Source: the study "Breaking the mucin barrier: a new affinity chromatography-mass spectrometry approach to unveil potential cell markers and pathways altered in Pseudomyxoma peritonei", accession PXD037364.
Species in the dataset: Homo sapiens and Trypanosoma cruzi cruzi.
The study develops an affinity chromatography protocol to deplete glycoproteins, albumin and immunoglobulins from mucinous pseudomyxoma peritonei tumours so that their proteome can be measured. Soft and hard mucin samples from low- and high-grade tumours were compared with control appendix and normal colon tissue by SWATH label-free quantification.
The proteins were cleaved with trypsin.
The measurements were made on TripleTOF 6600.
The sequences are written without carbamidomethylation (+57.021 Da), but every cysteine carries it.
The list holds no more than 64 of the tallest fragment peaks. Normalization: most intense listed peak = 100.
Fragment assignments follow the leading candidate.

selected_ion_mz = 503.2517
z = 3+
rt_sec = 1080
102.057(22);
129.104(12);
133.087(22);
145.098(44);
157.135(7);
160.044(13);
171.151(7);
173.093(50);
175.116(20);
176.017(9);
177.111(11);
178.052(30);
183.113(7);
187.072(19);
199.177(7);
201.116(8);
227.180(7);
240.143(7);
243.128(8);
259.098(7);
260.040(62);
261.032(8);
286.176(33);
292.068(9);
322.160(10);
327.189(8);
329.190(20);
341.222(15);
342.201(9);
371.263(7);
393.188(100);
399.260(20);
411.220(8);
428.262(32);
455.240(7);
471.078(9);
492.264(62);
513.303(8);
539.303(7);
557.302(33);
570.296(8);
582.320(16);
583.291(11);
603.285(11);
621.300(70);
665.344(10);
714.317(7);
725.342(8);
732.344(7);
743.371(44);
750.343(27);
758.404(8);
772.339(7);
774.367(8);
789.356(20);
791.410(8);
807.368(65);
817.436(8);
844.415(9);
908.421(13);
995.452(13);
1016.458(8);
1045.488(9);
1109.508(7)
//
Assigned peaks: 145.098 a2; 173.093 b2; 175.116 y1; 187.072 internal GE; 286.176 b3; 322.160 y2; 371.263 a4; 393.188 y3; 399.260 b4; 428.262 y4-CH4SO; 492.264 y4; 513.303 b5; 557.302 y5-CH4SO; 582.320 b6-H2O; 603.285 y5-H2O; 621.300 y5; 732.344 y6-H2O; 743.371 y7-CH4SO; 750.343 y6; 758.404 b8; 789.356 y7-H2O; 807.368 y7; 844.415 y8-CH4SO; 908.421 y8; 995.452 y9; 1045.488 y10-CH4SO; 1109.508 y10
Possible sequences: {"TALINSTGEEVAM[Oxidation]R": 0.99}
Molecular formula: C61H106N18O24S
Calculated mass: 1506.7348 Da
Mass error: -1.0 ppm
Share of listed intensity explained: 64%
Bond coverage: 12 of 13
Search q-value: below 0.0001
Protein match: Prelamin-A/C (LMNA, P02545)
Location: 528-541
Measured neutral mass: 1506.733 Da
Order not fixed by the main ion series: T1-A2